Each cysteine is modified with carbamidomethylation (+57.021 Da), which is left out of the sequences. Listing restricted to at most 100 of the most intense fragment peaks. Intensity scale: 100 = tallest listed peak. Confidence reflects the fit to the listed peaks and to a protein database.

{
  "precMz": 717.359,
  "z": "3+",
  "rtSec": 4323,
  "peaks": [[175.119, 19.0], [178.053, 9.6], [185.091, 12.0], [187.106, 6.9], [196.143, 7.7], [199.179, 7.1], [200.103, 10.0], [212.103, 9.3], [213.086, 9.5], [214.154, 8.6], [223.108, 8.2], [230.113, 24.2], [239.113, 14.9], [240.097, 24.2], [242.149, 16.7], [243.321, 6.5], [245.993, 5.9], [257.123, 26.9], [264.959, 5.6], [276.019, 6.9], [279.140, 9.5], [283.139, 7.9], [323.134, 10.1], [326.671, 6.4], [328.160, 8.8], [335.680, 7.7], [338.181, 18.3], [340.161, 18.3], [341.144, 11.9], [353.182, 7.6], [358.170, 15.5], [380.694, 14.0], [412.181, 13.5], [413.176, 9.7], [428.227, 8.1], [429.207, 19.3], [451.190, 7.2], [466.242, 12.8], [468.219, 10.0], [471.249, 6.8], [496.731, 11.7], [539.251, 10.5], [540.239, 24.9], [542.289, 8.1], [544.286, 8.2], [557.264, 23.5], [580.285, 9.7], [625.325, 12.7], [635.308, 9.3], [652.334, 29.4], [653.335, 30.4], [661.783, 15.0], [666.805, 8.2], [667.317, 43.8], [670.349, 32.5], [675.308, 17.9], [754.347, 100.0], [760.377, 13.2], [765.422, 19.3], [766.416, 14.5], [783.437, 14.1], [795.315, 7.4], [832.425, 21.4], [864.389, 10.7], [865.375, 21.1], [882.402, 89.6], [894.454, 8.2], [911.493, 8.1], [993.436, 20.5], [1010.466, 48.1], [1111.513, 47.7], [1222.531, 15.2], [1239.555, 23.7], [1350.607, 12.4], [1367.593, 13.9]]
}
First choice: QTAQQLIQQTQQSSNQYR
Match probability: 0.98
Modifications: none | Formula: C88H144N30O33 | Cleavages seen: 15 of 17 | From protein: AMP-dependent synthetase and ligase (BATR1942_17805, A0ABM5M2V0) | Protein positions: 16-33 | Measured neutral mass: 2149.055 Da | Residues whose order the peaks leave open: Q1-T2, A3-Q4
Marked peaks: 175.119 (y1), 200.103 (internal AQ), 212.103 (b2-H2O), 213.086 (b2-NH3), 214.154 (internal QL-CO), 230.113 (b2), 242.149 (internal QL), 257.123 (internal QQ), 283.139 (b3-H2O), 328.160 (internal AQQ), 338.181 (y2), 340.161 (internal QQT-H2O), 358.170 (internal QQT), 412.181 (b4-NH3), 429.207 (b4), 466.242 (y3), 496.731 (y8-H2O++), 539.251 (b5-H2O), 540.239 (b5-NH3), 557.264 (b5), 580.285 (y4), 652.334 (b6-H2O), 653.335 (b6-NH3), 667.317 (y5), 670.349 (b6), 675.308 (y11-H2O++), 754.347 (y6), 765.422 (b7-H2O), 766.416 (b7-NH3), 783.437 (b7), 864.389 (y7-H2O), 865.375 (y7-NH3), 882.402 (y7), 894.454 (b8-NH3), 911.493 (b8), 993.436 (y8-NH3), 1010.466 (y8), 1111.513 (y9), 1222.531 (y10-NH3), 1239.555 (y10), 1350.607 (y11-NH3)

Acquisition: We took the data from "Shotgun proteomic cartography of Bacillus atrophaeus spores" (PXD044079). The sample is from Bacillus atrophaeus ATCC 9372. Experimental condition: strain: ATCC 9372; material: spores; extract: SDS-PAGE single band, trypsin digest. For digestion, trypsin was used. Measured on Q Exactive HF.